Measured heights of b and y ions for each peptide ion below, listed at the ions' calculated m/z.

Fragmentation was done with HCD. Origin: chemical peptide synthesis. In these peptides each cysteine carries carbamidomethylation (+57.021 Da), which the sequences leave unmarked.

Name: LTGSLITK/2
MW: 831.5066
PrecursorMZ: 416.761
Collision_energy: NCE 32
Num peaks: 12
147.113 19 y1
215.139 32 b2
248.160 33 y2
359.193 16 b4
360.219 1 y7^2
361.245 13 y3
472.277 10 b5
474.329 6 y4
561.361 8 y5
618.382 100 y6
686.408 4 b7
719.430 89 y7

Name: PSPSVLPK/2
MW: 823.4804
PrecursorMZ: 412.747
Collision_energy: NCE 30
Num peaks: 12
147.113 19 y1
185.092 66 b2
244.166 64 y2
320.705 51 y6^2
357.250 13 y3
364.221 4 y7^2
369.177 2 b4
468.245 7 b5
543.350 13 y5
581.329 8 b6
640.403 100 y6
727.435 39 y7

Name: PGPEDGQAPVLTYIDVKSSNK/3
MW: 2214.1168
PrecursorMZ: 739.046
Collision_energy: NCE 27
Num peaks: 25
147.113 27 y1
261.156 17 y2
381.177 16 b4
435.220 28 y4
445.751 20 y8^2
496.204 39 b5
527.282 26 y9^2
563.315 32 y5
577.806 54 y10^2
634.348 28 y11^2
662.383 20 y6
732.409 54 y13^2
752.321 100 b8
767.927 25 y14^2
777.410 92 y7
860.467 33 y16^2
890.494 84 y8
917.981 25 y17^2
948.442 84 b10
1053.557 63 y9
1059.539 18 y20^2
1061.526 45 b11
1154.605 78 y10
1162.574 17 b12
1267.689 28 y11

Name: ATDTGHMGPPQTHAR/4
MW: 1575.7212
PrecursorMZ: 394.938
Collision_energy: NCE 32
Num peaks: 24
173.092 22 b2
175.119 28 y1
192.111 14 y3^2
242.635 11 y4^2
246.156 28 y2
355.191 21 y6^2
377.854 11 y10^3
383.215 44 y3
396.861 5 y11^3
403.717 41 y7^2
430.544 3 y12^3
432.228 17 y8^2
468.886 4 y13^3
484.263 95 y4
497.748 11 y9^2
566.277 6 y10^2
594.788 4 y11^2
612.321 42 y5
645.312 3 y12^2
702.826 3 y13^2
709.374 100 y6
806.427 18 y7
863.448 35 y8
994.489 18 y9

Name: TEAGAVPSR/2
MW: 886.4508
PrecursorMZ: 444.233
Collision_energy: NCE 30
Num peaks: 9
175.119 12 y1
231.098 45 b2
302.135 8 b3
329.188 4 y7^2
359.204 27 y3
458.272 12 y4
529.309 9 y5
586.331 43 y6
657.368 100 y7

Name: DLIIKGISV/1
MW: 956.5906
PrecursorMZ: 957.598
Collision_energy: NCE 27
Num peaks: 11
229.118 12 b2
342.202 83 b3
455.286 44 b4
503.319 52 y5
583.381 7 b5
616.403 25 y6
640.403 51 b6
729.487 5 y7
753.487 100 b7
840.519 23 b8
842.571 5 y8

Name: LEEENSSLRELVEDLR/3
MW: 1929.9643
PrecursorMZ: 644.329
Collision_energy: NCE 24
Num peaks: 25
243.134 33 b2
288.203 17 y2
372.177 4 b3
403.230 1 y3
501.219 2 b4
515.288 2 y8^2
529.759 1 b9^2
532.273 4 y4
571.830 1 y9^2
594.281 3 b10^2
615.262 1 b5
615.346 4 y10^2
631.341 7 y5
650.823 2 b11^2
658.862 6 y11^2
700.357 1 b12^2
702.294 1 b6
715.884 12 y12^2
744.425 1 y6
780.405 19 y13^2
822.392 3 b14^2
844.926 100 y14^2
873.468 1 y7
909.447 25 y15^2
1187.554 1 b10

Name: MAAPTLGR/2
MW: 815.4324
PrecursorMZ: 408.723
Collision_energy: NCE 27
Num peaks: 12
175.119 3 y1
203.085 56 b2
223.640 1 y4^2
232.140 3 y2
272.166 52 y5^2
274.122 24 b3
307.685 12 y6^2
345.224 6 y3
446.272 16 y4
543.325 100 y5
614.362 55 y6
685.399 43 y7

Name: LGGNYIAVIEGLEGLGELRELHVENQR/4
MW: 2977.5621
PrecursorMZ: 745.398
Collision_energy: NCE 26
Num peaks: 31
171.113 26 b2
175.119 15 y1
228.134 9 b3
342.177 11 b4
448.241 7 y7^2
505.241 22 b5
618.325 25 b6
631.338 8 y16^3
645.331 11 y5
650.345 19 y17^3
689.362 21 b7
693.359 27 y18^3
711.876 9 y11^2
731.054 53 y19^3
740.387 56 y12^2
764.077 34 y20^3
787.756 100 y21^3
788.430 99 b8
825.440 100 y14^2
825.450 100 y22^3
879.805 11 y23^3
889.961 33 y15^2
946.503 16 y16^2
955.833 19 y26^3
975.014 47 y17^2
1030.557 15 b10
1039.535 37 y18^2
1096.077 24 y19^2
1145.611 14 y20^2
1167.626 12 b22^2
1181.130 16 y21^2

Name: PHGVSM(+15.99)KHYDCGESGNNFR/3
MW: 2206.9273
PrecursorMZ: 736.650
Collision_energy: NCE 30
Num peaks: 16
175.119 4 y1
235.119 100 b2
292.140 5 b3
527.250 4 b9^2
584.764 7 b10^2
607.295 11 y5
694.327 28 y6
728.289 41 y12^2
823.369 7 y7
880.391 19 y8
958.904 13 y16^2
987.415 71 y17^2
1040.421 38 y9
1155.448 33 y10
1318.512 31 y11
1455.571 14 y12

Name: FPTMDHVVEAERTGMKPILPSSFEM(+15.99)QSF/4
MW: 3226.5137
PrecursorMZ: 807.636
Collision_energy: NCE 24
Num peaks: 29
166.086 66 y1
245.128 7 b2
253.118 100 y2
381.177 10 y3
414.689 7 b7^2
528.212 5 y4
592.244 5 b5
680.673 10 b18^3
706.835 7 b12^2
718.368 35 b19^3
729.302 3 b6
750.719 4 b20^3
757.359 4 b13^2
779.729 9 b21^3
785.870 4 b14^2
808.740 41 b22^3
828.371 4 b7
851.390 7 b15^2
857.763 32 b23^3
900.777 77 b24^3
915.437 11 b16^2
949.789 80 b25^3
986.487 7 y17^2
992.475 72 b26^3
995.138 4 y26^3
1020.506 8 b18^2
1021.486 23 b27^3
1056.482 3 b9
1077.048 20 b19^2

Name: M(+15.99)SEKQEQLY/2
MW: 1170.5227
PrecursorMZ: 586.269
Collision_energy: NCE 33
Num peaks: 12
182.081 100 y1
235.075 30 b2
295.165 35 y2
364.117 20 b3
375.160 19 b6^2
439.190 31 b7^2
492.212 7 b4
495.732 5 b8^2
620.271 21 b5
749.313 32 b6
877.372 63 b7
990.456 10 b8

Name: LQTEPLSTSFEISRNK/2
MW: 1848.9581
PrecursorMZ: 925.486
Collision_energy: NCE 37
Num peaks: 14
242.150 43 b2
343.198 12 b3
504.289 12 y4
617.373 6 y5
689.870 11 y12^2
746.416 6 y6
893.484 11 y7
980.516 21 y8
1081.564 17 y9
1168.596 36 y10
1281.680 5 y11
1378.733 100 y12
1507.775 11 y13
1608.823 18 y14

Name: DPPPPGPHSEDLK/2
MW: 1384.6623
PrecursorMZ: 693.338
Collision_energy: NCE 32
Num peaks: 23
147.113 12 y1
213.087 40 b2
260.197 35 y2
310.140 27 b3
375.224 3 y3
407.193 5 b4
413.209 2 y7^2
441.719 1 y8^2
490.246 24 y9^2
504.266 1 y4
506.230 4 b10^2
538.772 81 y10^2
587.299 100 y11^2
591.298 5 y5
635.825 60 y12^2
728.357 2 y6
825.410 6 y7
882.432 13 y8
979.484 51 y9
1011.453 10 b10
1076.537 79 y10
1126.480 2 b11
1173.590 59 y11